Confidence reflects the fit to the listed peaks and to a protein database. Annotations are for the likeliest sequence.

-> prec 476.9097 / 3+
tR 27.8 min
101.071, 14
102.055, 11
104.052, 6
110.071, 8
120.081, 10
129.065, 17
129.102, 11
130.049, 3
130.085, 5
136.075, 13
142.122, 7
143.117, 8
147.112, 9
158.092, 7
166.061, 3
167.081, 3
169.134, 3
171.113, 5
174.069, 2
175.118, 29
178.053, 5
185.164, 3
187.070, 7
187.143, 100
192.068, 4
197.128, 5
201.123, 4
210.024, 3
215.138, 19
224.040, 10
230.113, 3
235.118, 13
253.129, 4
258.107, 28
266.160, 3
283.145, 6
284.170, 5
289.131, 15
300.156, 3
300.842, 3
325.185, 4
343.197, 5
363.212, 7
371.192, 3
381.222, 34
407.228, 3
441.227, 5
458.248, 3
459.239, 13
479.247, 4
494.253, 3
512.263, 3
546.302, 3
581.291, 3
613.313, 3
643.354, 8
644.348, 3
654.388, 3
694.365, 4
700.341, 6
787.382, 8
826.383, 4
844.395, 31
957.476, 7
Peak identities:
- y_1+ +K, 147.112
- y_2+ +H, 284.170
- y_3+ +P, 381.222
- y_4+ +M, 512.263
- y_5+ +T, 613.313
- y_6+ +S, 700.341
- y_8+ +GS, 844.395
- y_9+ +I, 957.476
- y_9++, 479.247
- b_2+ +TI, 215.138
- b_4+ +AG, 343.197
- y_1-H2O+, 129.102
- y_1-NH3+, 130.085
- y_2-H2O+, 266.160
- y_3-H2O+, 363.212
- y_4-H2O+, 494.253
- y_8-H2O+, 826.383
- b_2-H2O+, 197.128
- b_4-H2O+, 325.185
- a_2+, 187.143
- int AG-CO, 101.071
- int AG, 129.065
- int IG-CO, 143.117
- int IG, 171.113
- int GE, 187.070
- int PH, 235.118
- int AGE, 258.107
- int GEI, 300.156
- int IAGE, 371.192
- immonium E, 102.055
- immonium M, 104.052
- immonium H, 110.071
Potential peptides:
* TIAGEIGSSTMPHK (99%)
Elemental formula: C60H101N17O21S
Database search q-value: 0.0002
Neutral mass: 1427.707 Da
Stretches of unproven order: T1-I2, A3-G4, G7-S8

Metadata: The peptides result from digestion with trypsin. The spectra were recorded on Q Exactive HF.